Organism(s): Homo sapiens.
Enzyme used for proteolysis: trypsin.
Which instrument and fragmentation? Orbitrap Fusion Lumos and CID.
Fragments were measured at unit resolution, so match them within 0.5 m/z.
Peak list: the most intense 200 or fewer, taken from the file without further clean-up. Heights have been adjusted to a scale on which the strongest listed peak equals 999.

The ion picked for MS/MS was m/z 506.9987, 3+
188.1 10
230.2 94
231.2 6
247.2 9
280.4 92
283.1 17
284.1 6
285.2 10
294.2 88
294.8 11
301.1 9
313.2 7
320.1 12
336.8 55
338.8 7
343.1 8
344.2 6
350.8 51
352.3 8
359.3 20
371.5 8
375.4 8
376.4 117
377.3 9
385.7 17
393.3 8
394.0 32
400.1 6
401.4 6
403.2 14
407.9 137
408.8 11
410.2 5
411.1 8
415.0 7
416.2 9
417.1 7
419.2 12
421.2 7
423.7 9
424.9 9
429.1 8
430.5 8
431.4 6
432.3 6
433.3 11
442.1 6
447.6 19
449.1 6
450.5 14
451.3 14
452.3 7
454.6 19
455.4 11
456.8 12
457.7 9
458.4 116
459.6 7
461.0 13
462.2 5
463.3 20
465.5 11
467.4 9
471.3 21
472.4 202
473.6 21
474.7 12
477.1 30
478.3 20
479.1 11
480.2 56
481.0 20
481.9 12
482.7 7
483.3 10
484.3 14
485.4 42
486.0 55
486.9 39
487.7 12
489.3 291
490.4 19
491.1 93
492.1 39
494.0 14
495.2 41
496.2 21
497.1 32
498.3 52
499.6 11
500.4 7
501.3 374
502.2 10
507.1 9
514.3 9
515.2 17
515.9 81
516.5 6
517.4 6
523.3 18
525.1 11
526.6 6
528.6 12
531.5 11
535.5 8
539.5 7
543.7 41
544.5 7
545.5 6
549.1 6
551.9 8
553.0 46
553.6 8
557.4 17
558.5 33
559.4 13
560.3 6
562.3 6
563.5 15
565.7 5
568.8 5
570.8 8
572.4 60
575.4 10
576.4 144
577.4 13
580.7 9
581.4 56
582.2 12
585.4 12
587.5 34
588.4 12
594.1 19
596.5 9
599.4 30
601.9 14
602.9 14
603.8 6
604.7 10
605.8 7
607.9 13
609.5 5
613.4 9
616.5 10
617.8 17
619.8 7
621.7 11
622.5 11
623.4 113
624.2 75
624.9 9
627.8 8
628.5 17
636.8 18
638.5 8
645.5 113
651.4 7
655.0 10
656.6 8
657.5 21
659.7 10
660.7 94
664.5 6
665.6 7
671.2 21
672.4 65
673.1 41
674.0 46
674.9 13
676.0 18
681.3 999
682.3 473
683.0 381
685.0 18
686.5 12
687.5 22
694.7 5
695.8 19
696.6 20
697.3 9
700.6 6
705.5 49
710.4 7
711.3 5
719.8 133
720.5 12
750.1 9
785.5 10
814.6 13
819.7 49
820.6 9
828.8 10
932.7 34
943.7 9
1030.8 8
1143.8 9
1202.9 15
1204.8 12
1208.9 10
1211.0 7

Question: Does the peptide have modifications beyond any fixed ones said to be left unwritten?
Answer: Modified: yes (a TMT 6/10/11-plex tag on the N-terminus, a TMT 6/10/11-plex tag on K1 and a TMT 6/10/11-plex tag on K7).

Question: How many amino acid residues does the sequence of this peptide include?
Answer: It contains 7 residues.

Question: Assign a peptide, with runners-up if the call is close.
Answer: (tmt)-K(tmt)LNESLK(tmt), almost certain

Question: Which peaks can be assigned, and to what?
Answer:
p-H2O^3	501.3
y2	489.3
b4^2 or y2-NH3	472.4
y3	576.4
b3^2	407.9
y1	376.4
b1^2	294.2
b5^2	515.9
b6^2	572.4
b2^2	350.8
y4	705.5
y5	819.7
b1	587.5
y6	932.7
y3-H2O	558.5
y4-H2O	687.5
y2-H2O	471.3
y1-NH3	359.3
y2 iso1	490.4
y3-H2O iso1	559.4
y3 iso1	577.4
b1 iso1	588.4
y5 iso1	820.6
y1 iso1	377.3

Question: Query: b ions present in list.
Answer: b1, b2, b3, b5 and b6.

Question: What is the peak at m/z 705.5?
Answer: m/z 705.5, ion y4, the last 4 residues (ESLK), charge 1+.

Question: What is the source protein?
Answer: Protein CIP2A (CIP2A, Q8TCG1), residues 764 to 770.

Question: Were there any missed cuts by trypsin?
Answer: 1, namely after K1.